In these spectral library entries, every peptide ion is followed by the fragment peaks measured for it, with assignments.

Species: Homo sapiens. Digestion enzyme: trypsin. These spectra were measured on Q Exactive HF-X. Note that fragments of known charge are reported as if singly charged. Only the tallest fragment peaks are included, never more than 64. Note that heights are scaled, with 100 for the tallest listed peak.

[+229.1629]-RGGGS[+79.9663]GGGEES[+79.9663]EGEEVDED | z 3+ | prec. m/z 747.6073
102.05	35 (immonium E)
134.04	25 (y1)
181.06	14
183.11	10
185.06	8
187.07	17
199.07	11
211.11	6
215.10	12
217.08	47
227.07	10
230.17	7 (tag ion)
241.08	7
245.08	100 (y2-H2O)
259.09	8
263.09	8 (y2)
298.10	8 (int. GEE-H2O)
300.08	7
316.11	8 (int. GEE)
326.13	8
360.10	9 (y3-H2O)
378.11	7 (y3)
386.27	7 (b1)
626.36	23 (b5-H3PO4)
797.42	9 (b8-H3PO4)
898.47	13
926.46	32 (b9-H3PO4)
1024.44	13 (b9)
1027.51	9
1055.51	29 (b10-H3PO4)
1106.52	6
1124.53	32
1142.54	7
1153.48	12 (b10)
1222.51	10 (b11-H3PO4)
1225.58	26
1235.56	8
1253.57	46
1271.58	8
1292.58	8
1305.54	6
1310.59	45
1323.55	26
1328.60	6
1351.55	27 (b12-H3PO4)
1393.63	8
1408.57	23 (b13-H3PO4)
1411.64	35
1421.62	15
1439.64	79
1457.65	13
1509.62	8
1519.60	9
1522.67	6
1537.61	23 (b14-H3PO4)
1540.68	28
1550.67	16
1568.68	73
1586.69	14
1639.75	9
1666.65	17 (b15-H3PO4)
1764.76	7
1782.77	25
1800.79	6
Assignment confidence: almost certain

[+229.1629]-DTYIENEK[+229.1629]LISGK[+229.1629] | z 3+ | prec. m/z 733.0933
101.07	3
102.05	5 (immonium E)
110.07	4
112.05	2
120.08	5
136.06	3
136.08	3 (immonium Y)
141.10	2
143.12	3
157.13	3
158.14	3
159.13	4
175.12	5
175.16	3
176.16	8
181.10	3
183.15	4
188.16	5
195.08	2
199.11	2
209.40	11
211.14	5
230.17	45 (tag ion)
241.08	3
273.21	2
342.13	5
345.20	8 (b1)
376.28	9 (y1)
386.26	2
433.30	7 (y2)
446.24	3 (b2)
479.83	4
489.36	3
520.33	14 (y3)
540.86	4
565.32	2
576.38	3
609.31	7 (b3)
633.41	7 (y4)
718.76	2
722.39	5 (b4)
746.50	3 (y5)
747.50	3
839.98	4
851.43	3 (b5)
946.63	2
965.48	3 (b6)
1094.52	4 (b7)
1103.76	4 (y6)
1423.78	4 (a8)
1451.78	8 (b8)
1475.88	3 (y9)
1536.87	2
1565.87	7
1854.09	4
1882.02	5
1886.02	2
1969.11	5
2023.12	8
2040.14	54
2181.25	4
2198.27	100
2470.65	4
2638.73	5
Assignment confidence: almost certain

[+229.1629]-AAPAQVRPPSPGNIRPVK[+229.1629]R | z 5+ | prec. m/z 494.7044
110.07	29
112.09	12 (immonium R-NH3)
136.08	13
159.13	10
175.12	34 (y1)
176.16	12
230.17	96 (tag ion)
301.21	11 (b1)
372.24	46 (b2)
376.28	17
386.26	10
456.89	15
457.09	21
457.28	16
477.08	13
480.73	12
480.87	9
530.35	10
530.55	12
530.75	9
579.36	14
579.85	10
668.40	11
726.48	13
728.50	9 (y4)
856.53	39
894.57	41
921.53	10
923.56	33 (b7)
969.61	12
981.60	10
1033.61	9
1078.66	40
1135.73	16
1144.67	11
1151.72	14 (y8-NH3)
1157.20	25
1176.70	13 (a10)
1204.70	20 (b10)
1248.77	17 (y9-NH3)
1265.80	16 (y9)
1298.79	24
1402.43	18
1449.89	32 (y11)
1481.93	14
1482.70	100
1483.42	9
1529.91	16 (y12-NH3)
1546.94	36 (y12)
1600.97	12
1686.02	11 (y13-NH3)
1913.14	9 (y15-NH3)
1974.79	78
2001.21	16 (y16)
2080.22	14
2098.26	53 (y17)
2122.27	27
2169.30	21 (y18)
2235.35	16
2267.39	23 (a18)
2279.40	10
2295.38	16 (b18)
2313.59	12
2490.61	10
Assignment confidence: almost certain